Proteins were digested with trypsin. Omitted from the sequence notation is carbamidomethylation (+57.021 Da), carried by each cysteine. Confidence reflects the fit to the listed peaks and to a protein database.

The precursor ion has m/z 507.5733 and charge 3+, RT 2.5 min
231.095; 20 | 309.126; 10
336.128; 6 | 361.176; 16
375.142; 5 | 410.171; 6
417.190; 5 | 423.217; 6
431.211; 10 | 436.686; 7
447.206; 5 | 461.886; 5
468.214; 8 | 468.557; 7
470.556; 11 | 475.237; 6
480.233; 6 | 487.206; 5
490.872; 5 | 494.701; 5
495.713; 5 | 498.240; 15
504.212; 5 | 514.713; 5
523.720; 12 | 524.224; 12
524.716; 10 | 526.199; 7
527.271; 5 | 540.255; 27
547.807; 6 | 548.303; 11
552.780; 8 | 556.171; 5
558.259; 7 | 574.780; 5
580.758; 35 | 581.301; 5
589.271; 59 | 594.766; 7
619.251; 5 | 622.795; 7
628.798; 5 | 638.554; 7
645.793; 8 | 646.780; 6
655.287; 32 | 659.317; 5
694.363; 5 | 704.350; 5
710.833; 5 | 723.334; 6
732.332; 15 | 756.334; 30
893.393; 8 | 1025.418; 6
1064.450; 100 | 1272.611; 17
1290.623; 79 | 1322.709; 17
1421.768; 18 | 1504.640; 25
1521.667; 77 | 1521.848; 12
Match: TEIIGNHTDHNGGR
ID confidence: 99%
Alternatives: none found
PTMs: none
Explained intensity: 49%
Precursor neutral mass: 1519.698 Da
Order not fixed by the main ion series: T1-E2, H10-R14
Ions assigned: 540.255 -> y5+ | 655.287 -> y6+ | 756.334 -> y7+ | 893.393 -> y8+ | 447.206 -> y8++ | 504.212 -> y9++ | 1064.450 -> y10+ | 589.271 -> y11++ | 1290.623 -> y12+ | 231.095 -> b2+ | 495.713 -> y9-NH3++ | 523.720 -> y10-H2O++ | 524.224 -> y10-NH3++ | 580.758 -> y11-NH3++ | 1272.611 -> y12-H2O+